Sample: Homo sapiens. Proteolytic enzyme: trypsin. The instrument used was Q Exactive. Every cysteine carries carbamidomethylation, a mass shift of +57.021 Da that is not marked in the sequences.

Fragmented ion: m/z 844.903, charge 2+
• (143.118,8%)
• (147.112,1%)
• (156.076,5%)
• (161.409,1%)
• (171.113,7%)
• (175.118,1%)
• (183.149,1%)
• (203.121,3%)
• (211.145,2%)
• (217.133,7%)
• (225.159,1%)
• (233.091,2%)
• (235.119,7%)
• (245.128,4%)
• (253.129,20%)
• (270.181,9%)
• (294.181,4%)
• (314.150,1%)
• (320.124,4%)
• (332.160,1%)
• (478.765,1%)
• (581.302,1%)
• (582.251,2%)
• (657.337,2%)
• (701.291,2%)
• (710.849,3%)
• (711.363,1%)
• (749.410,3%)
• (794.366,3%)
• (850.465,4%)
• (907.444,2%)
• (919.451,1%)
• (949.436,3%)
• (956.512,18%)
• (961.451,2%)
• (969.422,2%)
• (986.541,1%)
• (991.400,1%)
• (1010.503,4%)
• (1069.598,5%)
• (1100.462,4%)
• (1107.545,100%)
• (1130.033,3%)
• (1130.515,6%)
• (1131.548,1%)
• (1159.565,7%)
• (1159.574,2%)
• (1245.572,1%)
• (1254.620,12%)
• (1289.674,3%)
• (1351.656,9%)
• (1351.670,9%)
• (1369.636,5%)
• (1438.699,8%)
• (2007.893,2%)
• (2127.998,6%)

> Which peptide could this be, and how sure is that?
1) YSSPFPCTGGEVIFK - 0.99

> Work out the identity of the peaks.
147.112 (y1), 294.181 (y2), 749.410 (y7), 850.465 (y8), 1010.503 (y9), 1107.545 (y10), 1254.620 (y11), 1351.670 (y12), 1438.699 (y13), 582.251 (b5), 710.849 (y13-H2O++), 233.091 (b2-H2O), 320.124 (b3-H2O), 217.133 (PF-CO internal), 245.128 (PF internal), 314.150 (SPF-H2O internal), 332.160 (SPF internal)